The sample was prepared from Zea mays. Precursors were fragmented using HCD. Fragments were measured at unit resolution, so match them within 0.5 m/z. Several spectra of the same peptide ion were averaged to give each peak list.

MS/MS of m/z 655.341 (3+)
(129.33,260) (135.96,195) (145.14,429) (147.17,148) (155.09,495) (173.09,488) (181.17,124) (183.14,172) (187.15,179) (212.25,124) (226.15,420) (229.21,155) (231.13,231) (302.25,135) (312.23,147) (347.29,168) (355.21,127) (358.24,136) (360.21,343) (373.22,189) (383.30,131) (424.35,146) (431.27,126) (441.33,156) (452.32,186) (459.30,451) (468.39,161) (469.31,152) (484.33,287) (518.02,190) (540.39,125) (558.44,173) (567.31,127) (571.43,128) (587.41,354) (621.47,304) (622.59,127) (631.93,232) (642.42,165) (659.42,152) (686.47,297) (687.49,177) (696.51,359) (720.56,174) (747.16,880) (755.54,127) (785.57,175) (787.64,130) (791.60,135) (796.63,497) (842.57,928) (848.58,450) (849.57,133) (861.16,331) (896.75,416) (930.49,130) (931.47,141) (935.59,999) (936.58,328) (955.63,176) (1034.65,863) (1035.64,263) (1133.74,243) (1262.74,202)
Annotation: 147.17: y1 +K; 347.29: y3 +SL; 484.33: y4 +H; 621.47: y5 +H; 720.56: y6 +V; 791.60: y7 +A; 848.58: y8 +G; 935.59: y9 +S; 468.39: y9++; 1034.65: y10 +V; 518.02: y10++; 1133.74: y11 +V; 567.31: y11++; 1262.74: y12 +E; 696.51: y13++ +E; 747.16: y14++ +T; 796.63: y15++ +V; 861.16: y16++ +E; 896.75: y17++ +A; 173.09: b2 +AT; 373.22: b4 +AE; 930.49: b9; 587.41: b12++ +VSG; 787.64: y15-H2O++; 226.15: b3-H2O; 355.21: b4-H2O; 145.14: a2; 631.93: y12++ or y18+++; 622.59: y5 isotope; 849.57: y8 isotope; 936.58: y9 isotope; 1035.64: y10 isotope
Putative peptide: ATAEVTEEVVSGAVHHSLK - confident
Modifications: none
Chemical formula: C84H138N24O30
Monoisotopic mass: 1963.0011 Da
Share of listed intensity explained: 60%
Bond coverage: 16 of 18
Order not shown by the fragments: A1-T2, S17-L18